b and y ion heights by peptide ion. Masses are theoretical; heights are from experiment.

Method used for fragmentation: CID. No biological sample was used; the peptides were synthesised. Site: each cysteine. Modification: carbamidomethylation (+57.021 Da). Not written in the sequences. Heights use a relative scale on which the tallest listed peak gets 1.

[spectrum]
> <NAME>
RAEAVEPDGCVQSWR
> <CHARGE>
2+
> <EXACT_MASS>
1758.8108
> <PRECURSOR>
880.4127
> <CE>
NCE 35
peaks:
357.188 <0.07>(b3) 361.198 <0.03>(y2) 428.225 <0.02>(b4)
448.230 <0.02>(y3) 527.294 <0.06>(b5) 576.289 <0.03>(y4)
592.772 <0.01>(b11(2+)) 656.336 <0.44>(b6) 675.357 <0.03>(y5)
700.317 <0.02>(b13(2+)) 702.322 <0.04>(y12(2+)) 753.389 <0.03>(b7)
766.844 <0.06>(y13(2+)) 793.357 <0.03>(b14(2+)) 802.362 <0.04>(y14(2+))
835.388 <0.13>(y6) 868.416 <0.93>(b8) 892.409 <1.00>(y7)
925.437 <0.01>(b9) 1007.436 <0.01>(y8) 1085.468 <0.01>(b10)
1104.489 <0.41>(y9) 1184.536 <0.04>(b11) 1233.532 <0.04>(y10)
1312.595 <0.04>(b12) 1332.600 <0.03>(y11) 1399.627 <0.02>(b13)
1403.637 <0.06>(y12) 1585.706 <0.04>(b14) 1603.717 <0.03>(y14)

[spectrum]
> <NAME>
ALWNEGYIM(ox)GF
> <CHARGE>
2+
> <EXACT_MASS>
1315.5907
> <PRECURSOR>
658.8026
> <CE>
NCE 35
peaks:
223.108 <0.20>(y2) 370.143 <0.41>(y3) 371.208 <0.22>(b3)
483.227 <1.00>(y4) 485.251 <0.16>(b4) 614.293 <0.57>(b5)
646.291 <0.39>(y5) 671.315 <0.10>(b6) 703.312 <0.53>(y6)
832.355 <0.27>(y7) 834.378 <0.63>(b7) 946.398 <0.43>(y8)
947.462 <0.45>(b8) 1094.498 <0.35>(b9) 1132.477 <0.02>(y9)
1151.519 <0.14>(b10)

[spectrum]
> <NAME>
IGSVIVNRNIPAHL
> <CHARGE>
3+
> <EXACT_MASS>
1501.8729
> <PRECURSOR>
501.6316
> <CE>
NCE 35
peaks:
170.603 <0.02>(y3(2+)) 171.113 <0.07>(b2) 219.129 <0.02>(y4(2+))
258.145 <0.05>(b3) 269.161 <0.02>(y2) 340.198 <0.02>(y3)
357.213 <0.06>(b4) 410.743 <0.05>(y7(2+)) 420.259 <0.03>(b8(2+))
437.251 <0.43>(y4) 467.764 <0.17>(y8(2+)) 470.297 <0.08>(b5)
477.280 <0.07>(b9(2+)) 517.299 <0.39>(y9(2+)) 533.822 <0.10>(b10(2+))
550.335 <0.02>(y5) 569.366 <0.02>(b6) 573.841 <0.67>(y10(2+))
582.348 <0.01>(b11(2+)) 623.375 <0.32>(y11(2+)) 664.378 <0.05>(y6)
666.891 <0.54>(y12(2+)) 686.396 <0.36>(b13(2+)) 695.402 <1.00>(y13(2+))
953.553 <0.02>(b9)

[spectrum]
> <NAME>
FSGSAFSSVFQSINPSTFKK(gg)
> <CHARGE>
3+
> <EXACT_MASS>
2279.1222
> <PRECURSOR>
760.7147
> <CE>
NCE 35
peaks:
235.108 <0.05>(b2) 261.156 <0.04>(y1) 379.161 <0.02>(b4)
389.251 <0.04>(y2) 411.229 <0.14>(y6(2+)) 450.198 <0.10>(b5)
468.251 <0.07>(y7(2+)) 524.793 <0.02>(y8(2+)) 536.319 <0.06>(y3)
568.309 <0.09>(y9(2+)) 597.267 <0.08>(b6) 632.338 <0.05>(y10(2+))
637.367 <0.10>(y4) 684.299 <0.08>(b7) 705.872 <0.27>(y11(2+))
724.399 <0.15>(y5) 771.331 <0.03>(b8) 798.923 <0.16>(y13(2+))
821.452 <0.48>(y6) 842.439 <0.29>(y14(2+)) 870.399 <0.18>(b9)
915.973 <0.50>(y15(2+)) 935.495 <0.29>(y7) 951.491 <0.21>(y16(2+))
995.007 <0.16>(y17(2+)) 1010.494 <0.10>(b19(2+)) 1017.468 <0.05>(b10)
1023.518 <1.00>(y18(2+)) 1048.579 <0.07>(y8) 1067.034 <0.33>(y19(2+))
1135.611 <0.04>(y9) 1145.526 <0.06>(b11) 1232.558 <0.02>(b12)
1263.669 <0.01>(y10) 1345.642 <0.04>(b13) 1410.738 <0.02>(y11)
1459.685 <0.03>(b14)

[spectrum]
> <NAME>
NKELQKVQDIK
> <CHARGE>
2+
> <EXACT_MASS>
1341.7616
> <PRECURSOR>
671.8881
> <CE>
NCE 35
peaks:
243.145 <0.03>(b2) 260.197 <0.48>(y2) 371.216 <0.06>(b6(2+))
372.188 <0.02>(b3) 375.224 <0.09>(y3) 420.751 <0.01>(b7(2+))
429.756 <0.01>(y7(2+)) 484.780 <0.04>(b8(2+)) 485.272 <0.06>(b4)
486.298 <0.08>(y8(2+)) 503.282 <0.15>(y4) 542.293 <0.08>(b9(2+))
550.819 <0.04>(y9(2+)) 598.835 <0.28>(b10(2+)) 602.351 <0.23>(y5)
613.330 <0.02>(b5) 614.867 <0.20>(y10(2+)) 741.425 <0.11>(b6)
840.494 <0.21>(b7) 858.504 <0.01>(y7) 968.552 <0.12>(b8)
971.588 <0.01>(y8) 1083.579 <1.00>(b9) 1100.631 <0.01>(y9)
1196.663 <0.24>(b10)

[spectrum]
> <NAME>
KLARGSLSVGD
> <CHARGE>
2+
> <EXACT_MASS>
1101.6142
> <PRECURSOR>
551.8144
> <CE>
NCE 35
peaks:
191.066 <0.06>(y2) 242.186 <0.02>(b2) 290.135 <0.06>(y3)
313.223 <0.01>(b3) 363.735 <0.04>(b7(2+)) 377.167 <0.04>(y4)
407.251 <0.15>(b8(2+)) 456.785 <1.00>(b9(2+)) 469.325 <0.11>(b4)
485.296 <0.41>(b10(2+)) 487.767 <0.03>(y10(2+)) 490.251 <0.04>(y5)
526.346 <0.06>(b5) 577.283 <0.02>(y6) 613.378 <0.05>(b6)
634.304 <0.03>(y7) 726.462 <0.24>(b7) 790.405 <0.02>(y8)
813.494 <0.15>(b8) 861.442 <0.18>(y9) 912.562 <0.11>(b9)
969.584 <0.01>(b10) 974.527 <0.23>(y10)

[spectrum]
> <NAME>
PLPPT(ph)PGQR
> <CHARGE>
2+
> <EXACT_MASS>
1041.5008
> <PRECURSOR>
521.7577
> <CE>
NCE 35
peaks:
211.144 <0.03>(b2) 368.163 <0.05>(y6(2+)) 416.689 <1.00>(y7(2+))
457.252 <0.09>(y4) 473.231 <0.15>(y8(2+)) 735.319 <0.02>(y6)
832.371 <0.13>(y7)

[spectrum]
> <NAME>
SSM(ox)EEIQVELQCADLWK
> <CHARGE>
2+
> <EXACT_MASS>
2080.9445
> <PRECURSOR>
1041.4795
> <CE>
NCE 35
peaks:
333.192 <0.05>(y2) 446.276 <0.07>(y3) 451.149 <0.02>(b4)
517.260 <0.02>(y8(2+)) 561.303 <0.12>(y4) 580.192 <0.07>(b5)
632.340 <0.05>(y5) 693.276 <0.15>(b6) 792.371 <0.36>(y6)
821.335 <0.11>(b7) 920.403 <0.63>(b8) 954.448 <0.03>(y15(2+))
997.964 <0.02>(y16(2+)) 1033.514 <0.20>(y8) 1049.446 <0.05>(b9)
1162.530 <1.00>(b10) 1261.625 <0.38>(y10) 1290.588 <0.14>(b11)
1389.683 <0.40>(y11) 1450.619 <0.05>(b12) 1502.767 <0.17>(y12)
1521.656 <0.09>(b13) 1631.810 <0.03>(y13) 1636.683 <0.07>(b14)
1749.767 <0.14>(b15) 1760.852 <0.01>(y14) 1935.846 <0.11>(b16)